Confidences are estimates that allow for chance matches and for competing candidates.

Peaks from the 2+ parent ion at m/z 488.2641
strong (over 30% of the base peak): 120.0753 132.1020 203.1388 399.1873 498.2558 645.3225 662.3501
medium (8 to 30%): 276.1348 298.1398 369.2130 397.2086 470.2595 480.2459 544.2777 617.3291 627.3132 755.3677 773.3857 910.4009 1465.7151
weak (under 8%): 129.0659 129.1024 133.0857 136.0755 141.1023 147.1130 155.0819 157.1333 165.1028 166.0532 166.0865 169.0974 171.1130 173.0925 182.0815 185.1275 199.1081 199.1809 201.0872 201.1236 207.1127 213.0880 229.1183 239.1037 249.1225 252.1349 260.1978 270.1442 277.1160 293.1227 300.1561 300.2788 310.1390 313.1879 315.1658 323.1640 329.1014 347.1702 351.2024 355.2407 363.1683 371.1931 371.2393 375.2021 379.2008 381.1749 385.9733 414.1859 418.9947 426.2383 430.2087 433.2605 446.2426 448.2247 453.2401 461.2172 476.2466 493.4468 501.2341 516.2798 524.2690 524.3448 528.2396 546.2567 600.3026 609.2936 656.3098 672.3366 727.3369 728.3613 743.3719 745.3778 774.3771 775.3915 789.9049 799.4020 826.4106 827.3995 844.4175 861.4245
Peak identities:
  132.1020 y(1)
  203.1388 y(2)
  199.1081 b(2)
  270.1442 b(3)
  399.1873 b(4)
  498.2558 b(5)
  645.3225 b(6)
  773.3857 b(7)
  844.4175 b(8)
  185.1275 y(2)-18
  313.1879 y(3)-18
  252.1349 b(3)-18
  381.1749 b(4)-18
  480.2459 b(5)-18
  627.3132 b(6)-18
  755.3677 b(7)-18
  826.4106 b(8)-18
  827.3995 b(8)-17
  171.1130 a(2)
  371.1931 a(4)
  470.2595 a(5)
  617.3291 a(6)
  141.1023 internal PA-28
  169.0974 internal PA
  173.0925 internal AE-28
  201.0872 internal AE
  201.1236 internal EV-28
  229.1183 internal EV
  276.1348 internal FQ
  298.1398 internal PAE
  300.1561 internal AEV
  347.1702 internal FQA
  375.2021 internal VFQ
  397.2086 internal PAEV
  446.2426 internal VFQA
  544.2777 internal PAEVF
  672.3366 internal PAEVFQ
Ranking:
1) TPAEVFQAL	99%
Molecular formula: C45H70N10O14
Mass error: +6.5 ppm
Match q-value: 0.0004
Taxon: Homo sapiens

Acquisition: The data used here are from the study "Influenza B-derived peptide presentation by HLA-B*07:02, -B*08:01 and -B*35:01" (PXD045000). Species of origin: Homo sapiens. Conditions of this sample: strain: C1R.B*35:01; material: B-lymphoblastoid cells; genotype: transfected with HLA-B*35:01; treatment: uninfected; extract: HLA class I peptides immunopurified with W6/32 antibody; fraction: pool 6. No protease was used to prepare these peptides. The instrument used was Q Exactive.